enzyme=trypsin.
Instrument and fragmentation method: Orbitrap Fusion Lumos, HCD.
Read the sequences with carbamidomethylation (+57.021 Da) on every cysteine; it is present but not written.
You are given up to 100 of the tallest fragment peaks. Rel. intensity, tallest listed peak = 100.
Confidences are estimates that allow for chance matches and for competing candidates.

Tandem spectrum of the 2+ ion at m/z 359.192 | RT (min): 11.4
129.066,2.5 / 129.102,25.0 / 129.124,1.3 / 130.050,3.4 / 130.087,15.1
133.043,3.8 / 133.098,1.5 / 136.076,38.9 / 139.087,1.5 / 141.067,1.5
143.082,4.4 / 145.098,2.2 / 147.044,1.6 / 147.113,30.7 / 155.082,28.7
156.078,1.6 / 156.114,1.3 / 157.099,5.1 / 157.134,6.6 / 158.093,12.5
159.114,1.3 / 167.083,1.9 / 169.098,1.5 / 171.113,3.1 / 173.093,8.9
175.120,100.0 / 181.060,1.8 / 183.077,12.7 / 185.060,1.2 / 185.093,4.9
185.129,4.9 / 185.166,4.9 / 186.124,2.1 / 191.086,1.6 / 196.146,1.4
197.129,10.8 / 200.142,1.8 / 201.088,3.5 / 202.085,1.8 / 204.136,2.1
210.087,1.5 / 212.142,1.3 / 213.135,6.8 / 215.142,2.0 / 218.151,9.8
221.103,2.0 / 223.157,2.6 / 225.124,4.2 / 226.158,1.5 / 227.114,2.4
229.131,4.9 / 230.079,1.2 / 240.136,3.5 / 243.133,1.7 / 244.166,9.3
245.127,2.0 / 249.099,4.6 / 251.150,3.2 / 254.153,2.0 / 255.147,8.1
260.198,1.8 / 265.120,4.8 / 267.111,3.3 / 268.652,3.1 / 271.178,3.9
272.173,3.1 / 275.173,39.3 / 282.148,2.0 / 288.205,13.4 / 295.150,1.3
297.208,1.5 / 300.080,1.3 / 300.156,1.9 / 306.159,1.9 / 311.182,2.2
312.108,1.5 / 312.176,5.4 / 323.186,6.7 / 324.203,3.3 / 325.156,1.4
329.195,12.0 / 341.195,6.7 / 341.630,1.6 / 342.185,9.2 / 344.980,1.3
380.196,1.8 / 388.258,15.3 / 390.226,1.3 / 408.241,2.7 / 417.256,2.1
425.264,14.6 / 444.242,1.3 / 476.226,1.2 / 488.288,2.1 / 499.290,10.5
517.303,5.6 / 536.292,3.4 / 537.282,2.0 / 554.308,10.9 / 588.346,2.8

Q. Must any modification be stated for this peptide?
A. No.

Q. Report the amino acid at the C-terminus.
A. Residue: lysine (K).

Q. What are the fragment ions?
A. 129.102 -> y1-H2O, 130.087 -> y1-NH3, 147.113 -> y1, 173.093 -> a2, 183.077 -> b2-H2O, 200.142 -> y2-H2O, 201.088 -> b2, 218.151 -> y2, 275.173 -> y3, 282.148 -> internal ELG-H2O, 300.156 -> internal ELG, 388.258 -> y4, 499.290 -> y5-H2O, 517.303 -> y5, 588.346 -> y6

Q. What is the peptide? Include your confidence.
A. EAELGAK
Certainty: confident

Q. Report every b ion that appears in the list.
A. b2.

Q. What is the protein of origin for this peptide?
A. Polyadenylate-binding protein (Pabpc4, Q6PHQ9), residues 180 to 186.

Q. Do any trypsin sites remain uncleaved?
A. Count: 0.